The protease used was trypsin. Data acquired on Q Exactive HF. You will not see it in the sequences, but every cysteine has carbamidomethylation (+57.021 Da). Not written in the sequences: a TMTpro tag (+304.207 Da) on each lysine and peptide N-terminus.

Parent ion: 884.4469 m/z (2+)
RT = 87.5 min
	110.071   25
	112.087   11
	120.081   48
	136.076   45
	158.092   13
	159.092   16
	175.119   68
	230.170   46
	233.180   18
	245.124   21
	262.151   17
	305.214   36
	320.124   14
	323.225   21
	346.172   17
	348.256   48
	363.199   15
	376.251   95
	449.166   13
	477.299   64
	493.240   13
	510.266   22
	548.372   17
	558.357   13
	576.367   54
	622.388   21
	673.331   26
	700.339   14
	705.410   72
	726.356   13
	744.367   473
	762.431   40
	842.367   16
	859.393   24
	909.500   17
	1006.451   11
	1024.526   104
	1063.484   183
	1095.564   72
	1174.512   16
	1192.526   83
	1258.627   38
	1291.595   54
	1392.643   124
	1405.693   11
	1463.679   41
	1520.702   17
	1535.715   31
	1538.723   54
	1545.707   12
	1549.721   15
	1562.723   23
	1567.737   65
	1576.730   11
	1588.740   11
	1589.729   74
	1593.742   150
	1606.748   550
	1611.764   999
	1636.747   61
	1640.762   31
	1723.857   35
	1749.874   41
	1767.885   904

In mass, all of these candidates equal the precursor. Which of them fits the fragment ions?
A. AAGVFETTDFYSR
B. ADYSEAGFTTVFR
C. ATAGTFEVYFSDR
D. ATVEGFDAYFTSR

ATVEGFDAYFTSR (D). For the b and y ions, the match counts are 4 for A, 3 for B, 5 for C and 21 for D.

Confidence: 0.99
Peak identities:
R-NH3 immonium: 112.087
F immonium: 120.081
Y immonium: 136.076
y1-NH3: 158.092
y1: 175.119
y2-NH3: 245.124
y2: 262.151
tag ion: 305.214
int. GFD: 320.124
y3-NH3: 346.172
a1: 348.256
y3: 363.199
b1: 376.251
int. EGFD: 449.166
b2: 477.299
y4-NH3: 493.240
y4: 510.266
a3: 548.372
b3-H2O: 558.357
b3: 576.367
y5: 673.331
b4: 705.410
y6-H2O: 726.356
y6: 744.367
b5: 762.431
y7-NH3: 842.367
y7: 859.393
b6: 909.500
b7: 1024.526
y9: 1063.484
b8: 1095.564
y10-H2O: 1174.512
y10: 1192.526
b9: 1258.627
y11: 1291.595
y12: 1392.643
b10: 1405.693
precursor: 1767.885